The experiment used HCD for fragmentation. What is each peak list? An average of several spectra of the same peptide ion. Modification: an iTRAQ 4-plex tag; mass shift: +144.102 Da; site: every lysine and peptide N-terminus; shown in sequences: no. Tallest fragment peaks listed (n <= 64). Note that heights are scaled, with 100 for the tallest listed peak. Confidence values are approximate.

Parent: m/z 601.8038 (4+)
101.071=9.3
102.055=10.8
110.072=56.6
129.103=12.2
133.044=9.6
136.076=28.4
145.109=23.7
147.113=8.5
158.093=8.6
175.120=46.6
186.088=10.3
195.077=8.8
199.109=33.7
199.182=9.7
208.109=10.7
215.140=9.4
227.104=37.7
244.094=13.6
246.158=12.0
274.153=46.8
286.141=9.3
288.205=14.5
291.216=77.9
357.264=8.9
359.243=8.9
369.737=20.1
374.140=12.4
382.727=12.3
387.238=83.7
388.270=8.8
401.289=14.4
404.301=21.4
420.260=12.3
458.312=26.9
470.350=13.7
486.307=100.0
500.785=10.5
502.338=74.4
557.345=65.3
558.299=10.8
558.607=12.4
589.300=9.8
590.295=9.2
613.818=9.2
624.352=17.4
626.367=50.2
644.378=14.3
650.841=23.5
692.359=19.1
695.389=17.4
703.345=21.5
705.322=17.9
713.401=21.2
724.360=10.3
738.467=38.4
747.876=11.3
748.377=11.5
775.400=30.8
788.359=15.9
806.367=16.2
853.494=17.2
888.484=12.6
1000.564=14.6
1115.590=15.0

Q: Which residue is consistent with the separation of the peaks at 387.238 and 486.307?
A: The difference is 99.069, which corresponds to valine (V), residue mass 99.068.

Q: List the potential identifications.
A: ELVASSPEM(ox)GQDFDHVTLLR
Match probability: 99%

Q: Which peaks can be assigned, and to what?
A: 101.071 -> imm Q; 102.055 -> imm E; 110.072 -> imm H; 145.109 -> cleaved tag; 158.093 -> y1-NH3; 175.120 -> y1; 186.088 -> internal GQ; 199.109 -> internal PE-CO; 215.140 -> internal TL; 227.104 -> internal PE; 244.094 -> internal QD; 246.158 -> a1; 274.153 -> b1; 288.205 -> y2; 359.243 -> a2; 369.737 -> y6++; 374.140 -> internal PEM(ox); 387.238 -> b2; 401.289 -> y3; 458.312 -> a3; 486.307 -> b3; 500.785 -> y8++; 502.338 -> y4; 557.345 -> b4; 558.299 -> y9++; 558.607 -> y14+++; 613.818 -> y10-NH3++; 626.367 -> b5-H2O; 644.378 -> b5; 650.841 -> y11++; 692.359 -> y12-CH4SO++; 713.401 -> b6-H2O; 724.360 -> y12++; 738.467 -> y6; 853.494 -> y7; 1000.564 -> y8; 1115.590 -> y9